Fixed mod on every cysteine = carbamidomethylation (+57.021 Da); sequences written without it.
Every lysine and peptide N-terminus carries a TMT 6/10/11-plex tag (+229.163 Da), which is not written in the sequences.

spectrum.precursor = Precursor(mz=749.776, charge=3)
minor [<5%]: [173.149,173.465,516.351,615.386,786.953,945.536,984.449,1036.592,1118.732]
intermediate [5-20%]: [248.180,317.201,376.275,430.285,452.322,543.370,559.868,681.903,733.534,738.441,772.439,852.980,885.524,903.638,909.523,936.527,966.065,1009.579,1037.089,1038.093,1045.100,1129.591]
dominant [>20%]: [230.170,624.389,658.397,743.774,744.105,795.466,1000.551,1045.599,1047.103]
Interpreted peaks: 376.275 = y1; 733.534 = y2; 903.638 = y4; 452.322 = y4²⁺; 516.351 = y5²⁺; 1118.732 = y6; 559.868 = y6²⁺; 624.389 = y7²⁺; 681.903 = y8²⁺; 738.441 = y9²⁺; 795.466 = y10²⁺; 852.980 = y11²⁺; 909.523 = y12²⁺; 966.065 = y13²⁺; 317.201 = b1; 430.285 = b2; 543.370 = b3; 658.397 = b4; 772.439 = b5; 885.524 = b6; 1000.551 = b7; 1129.591 = b8; 936.527 = b13²⁺; 615.386 = y7-H2O²⁺; 786.953 = y10-NH3²⁺; 743.774 = prec-H2O³⁺; 744.105 = prec-NH3³⁺; 230.170 = whole tag
Potential peptides:
  SLIDNIDESQGLKK, 99%
Formula: C90[13C]12H174N21[15N]3O31
Monoisotopic mass: 2246.3090 Da
Intensity explained: 66%
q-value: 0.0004
Source protein: Putative farnesyl pyrophosphate protein (CTHT_0028580, G0S7R8)
Organism: Chaetomium thermophilum
Neutral mass: 2246.306 Da
Stretches of unproven order: G11-L12

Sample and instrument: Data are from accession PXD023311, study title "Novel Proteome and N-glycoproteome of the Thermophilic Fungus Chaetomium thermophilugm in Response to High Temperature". Organism of origin: Thermochaetoides thermophila. Recorded for this sample: strain: CGMCC 3.17990; material: mycelium; medium: CCM medium; time: 3 days growth; temperature: 30, 50 and 55 °C mixed in one TMT set; fraction: 2. Proteolysis: trypsin. Fragmentation: HCD; instrument: Q Exactive Plus.